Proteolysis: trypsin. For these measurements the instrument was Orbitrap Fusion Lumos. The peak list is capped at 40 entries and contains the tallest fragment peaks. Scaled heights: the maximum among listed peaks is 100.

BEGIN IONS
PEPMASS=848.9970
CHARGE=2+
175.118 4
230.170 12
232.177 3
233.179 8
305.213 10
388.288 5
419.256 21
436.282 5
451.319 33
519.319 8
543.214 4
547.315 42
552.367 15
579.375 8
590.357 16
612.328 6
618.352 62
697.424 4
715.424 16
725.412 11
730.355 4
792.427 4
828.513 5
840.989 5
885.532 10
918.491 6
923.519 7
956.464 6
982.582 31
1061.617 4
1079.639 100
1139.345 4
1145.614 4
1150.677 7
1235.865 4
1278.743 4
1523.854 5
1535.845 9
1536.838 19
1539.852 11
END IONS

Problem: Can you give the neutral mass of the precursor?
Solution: That works out to 1695.979 Da: (m/z − 1.00728) × 2.

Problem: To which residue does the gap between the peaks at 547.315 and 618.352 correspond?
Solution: The gap equals 71.037 and corresponds to alanine (A), which has a residue mass of 71.037.

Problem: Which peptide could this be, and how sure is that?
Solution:
1. [+304.2071]-NQAPPGLYTK[+304.2071] (confidence 99%)

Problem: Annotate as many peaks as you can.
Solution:
tag ion 305.21
b1 419.26
y1 451.32
a2 519.32
b2 547.32
y2 552.37
a3 590.36
b3 618.35
y3-H2O 697.42
y3 715.42
y4 828.51
y5 885.53
y7 1079.64
y8 1150.68
y9 1278.74

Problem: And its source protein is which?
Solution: Argininosuccinate synthase (Ass1, P16460), residues 200 to 209.